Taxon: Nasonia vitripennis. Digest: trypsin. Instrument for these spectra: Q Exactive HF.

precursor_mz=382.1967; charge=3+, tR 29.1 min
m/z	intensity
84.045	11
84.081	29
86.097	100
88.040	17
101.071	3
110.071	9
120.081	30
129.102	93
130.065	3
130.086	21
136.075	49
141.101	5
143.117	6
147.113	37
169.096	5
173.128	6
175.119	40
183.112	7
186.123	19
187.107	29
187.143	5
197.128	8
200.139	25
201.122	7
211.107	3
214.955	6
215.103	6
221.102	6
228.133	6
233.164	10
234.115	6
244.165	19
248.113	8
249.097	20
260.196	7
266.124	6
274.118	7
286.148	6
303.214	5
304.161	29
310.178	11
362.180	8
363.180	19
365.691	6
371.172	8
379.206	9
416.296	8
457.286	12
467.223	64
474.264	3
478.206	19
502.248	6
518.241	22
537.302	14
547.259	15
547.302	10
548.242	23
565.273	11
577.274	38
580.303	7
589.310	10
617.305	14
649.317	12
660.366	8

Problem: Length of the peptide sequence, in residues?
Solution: Number of residues: 9.

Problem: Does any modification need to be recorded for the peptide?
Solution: No modification to report.

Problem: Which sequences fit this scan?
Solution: QHLADIYER
Estimated confidence: 99%

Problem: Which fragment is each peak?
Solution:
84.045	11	E-H2O immonium
84.081	29	n/a
86.097	100	L/I immonium
88.040	17	D immonium
101.071	3	a1
110.071	9	H immonium
120.081	30	n/a
129.102	93	n/a
130.065	3	n/a
130.086	21	n/a
136.075	49	Y immonium
141.101	5	n/a
143.117	6	n/a
147.113	37	n/a
169.096	5	n/a
173.128	6	n/a
175.119	40	y1
183.112	7	n/a
186.123	19	n/a
187.107	29	n/a
187.143	5	n/a
197.128	8	n/a
200.139	25	n/a
201.122	7	n/a
211.107	3	n/a
214.955	6	n/a
215.103	6	n/a
221.102	6	n/a
228.133	6	n/a
233.164	10	n/a
234.115	6	y3^2
244.165	19	n/a
248.113	8	b2-H2O
249.097	20	b2-NH3
260.196	7	n/a
266.124	6	b2
274.118	7	n/a
286.148	6	y2-H2O
303.214	5	n/a
304.161	29	y2
310.178	11	n/a
362.180	8	b3-NH3
363.180	19	n/a
365.691	6	n/a
371.172	8	n/a
379.206	9	b3
416.296	8	n/a
457.286	12	n/a
467.223	64	y3
474.264	3	n/a
478.206	19	n/a
502.248	6	n/a
518.241	22	n/a
537.302	14	n/a
547.259	15	b5-H2O
547.302	10	n/a
548.242	23	b5-NH3
565.273	11	b5
577.274	38	n/a
580.303	7	y4
589.310	10	n/a
617.305	14	n/a
649.317	12	n/a
660.366	8	n/a

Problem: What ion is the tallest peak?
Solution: Ion: L/I immonium. m/z: 86.097. Corresponds to the immonium ion of leucine or isoleucine.

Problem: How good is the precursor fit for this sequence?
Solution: Referenced to the computed m/z of 382.1964, the error is +0.9 ppm.

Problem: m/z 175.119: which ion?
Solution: The ion y1 gives the peak at m/z 175.119; it corresponds to the last residue (R), charge 1+.